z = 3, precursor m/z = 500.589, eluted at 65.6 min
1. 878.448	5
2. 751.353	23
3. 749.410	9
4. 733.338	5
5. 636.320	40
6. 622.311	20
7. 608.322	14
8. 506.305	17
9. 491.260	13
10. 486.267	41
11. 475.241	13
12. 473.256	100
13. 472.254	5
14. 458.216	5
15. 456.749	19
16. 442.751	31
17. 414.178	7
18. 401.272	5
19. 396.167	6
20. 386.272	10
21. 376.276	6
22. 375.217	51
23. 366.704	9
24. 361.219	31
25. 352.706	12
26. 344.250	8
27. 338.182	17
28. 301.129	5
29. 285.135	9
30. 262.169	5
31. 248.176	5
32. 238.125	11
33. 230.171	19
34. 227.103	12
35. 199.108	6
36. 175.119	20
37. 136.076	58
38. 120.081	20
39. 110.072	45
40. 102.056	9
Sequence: [TMT6plex]-AGDYIEFHYR - 99%
Chemical formula: C67[13C]4H99N16[15N]O19; Calculated mass: 1498.7408 Da; Cleavages seen: 7 of 9; Species: Felis catus; Observed mass: 1498.745 Da
Peak labels: y(1)+ = 175.119 | y(2)+ = 338.182 | y(3)+ = 475.241 | y(3)++ = 238.125 | y(4)+ = 622.311 | y(5)+ = 751.353 | b(3)+ = 473.256 | b(4)+ = 636.320 | b(5)+ = 749.410 | b(6)+ = 878.448 | y(3)-NH3+ = 458.216 | y(5)-H2O+ = 733.338 | a(4)+ = 608.322 | internal FH = 285.135 | internal HY = 301.129 | internal EFH-H2O = 396.167 | internal EFH = 414.178 | imm E = 102.056 | imm H = 110.072 | imm F = 120.081 | imm Y = 136.076 | intact tag = 230.171

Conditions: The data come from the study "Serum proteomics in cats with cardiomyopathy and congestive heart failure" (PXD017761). Organism: Felis catus. Experimental condition: material: serum. The digest was prepared with trypsin. Spectrometer: Q Exactive.